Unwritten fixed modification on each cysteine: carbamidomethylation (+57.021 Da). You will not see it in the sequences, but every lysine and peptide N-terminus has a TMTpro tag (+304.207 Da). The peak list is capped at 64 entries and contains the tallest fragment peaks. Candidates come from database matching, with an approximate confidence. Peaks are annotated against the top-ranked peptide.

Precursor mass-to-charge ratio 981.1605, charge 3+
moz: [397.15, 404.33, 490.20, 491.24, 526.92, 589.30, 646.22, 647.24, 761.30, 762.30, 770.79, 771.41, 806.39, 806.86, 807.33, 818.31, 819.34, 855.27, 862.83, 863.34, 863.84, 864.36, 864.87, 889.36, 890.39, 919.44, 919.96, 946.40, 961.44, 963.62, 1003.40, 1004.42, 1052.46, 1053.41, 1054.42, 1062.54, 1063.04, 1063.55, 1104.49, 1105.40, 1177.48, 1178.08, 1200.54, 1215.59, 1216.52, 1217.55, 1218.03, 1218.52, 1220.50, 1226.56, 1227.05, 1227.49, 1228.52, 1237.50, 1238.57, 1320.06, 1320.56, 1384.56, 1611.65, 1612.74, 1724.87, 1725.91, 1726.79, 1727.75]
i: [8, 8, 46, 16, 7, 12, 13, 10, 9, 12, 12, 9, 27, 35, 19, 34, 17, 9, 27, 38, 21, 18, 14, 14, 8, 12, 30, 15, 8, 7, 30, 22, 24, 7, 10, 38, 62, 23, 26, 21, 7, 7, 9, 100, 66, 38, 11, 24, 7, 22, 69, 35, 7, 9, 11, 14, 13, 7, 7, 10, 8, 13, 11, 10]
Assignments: y3 +WER 490.20, y5 +GV 646.22, y6 +D 761.30, y7 +G 818.31, y8 +A 889.36, y9 +N 1003.40, y10 +T 1104.49, y11 +L 1217.55, b1 +V 404.33, b8 1052.46, b8^2 526.92, b9 +Y 1215.59, b12^2 +PDL 770.79, b13 +A 1611.65, b13^2 806.86, b14 +I 1724.87, b14^2 863.34, b15^2 +L 919.96, b18^2 +TNA 1063.04, b22^2 1227.05, b23^2 +W 1320.06, y11-NH3 1200.54, y15-NH3 1612.74, y4 or b3 589.30, y3 13C 491.24, y7 13C 819.34, y8 13C 890.39, y9 13C 1004.42, b8 13C 1053.41, y10 13C 1105.40, b9 13C 1216.52
Putative IDs: {"VANYGGDAYPDLAILTNAGDGVWER": 0.99}
Calculated mass: 2940.4578 Da
Error: +0.6 ppm
Intensity explained: 63%
Cleavages seen: 14 of 24
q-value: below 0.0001
Protein: VCBS repeat-containing protein (KY5_8032c, A0A291QMH7)
Species: Streptomyces formicae
Measured neutral mass: 2940.460 Da
Order not shown by the fragments: A2-A8, P10-L12, G21-V22, E24-R25

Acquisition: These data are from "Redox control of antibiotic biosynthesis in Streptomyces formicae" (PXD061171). The biological material was derived from Streptomyces formicae. Sample conditions: material: whole-cell biomass; medium: SFM agar; time: 5 days growth. Digestion: trypsin. The measurements used Orbitrap Eclipse as the mass spectrometer and CID for fragmentation. The fragment scans are low resolution (about ±0.5 m/z).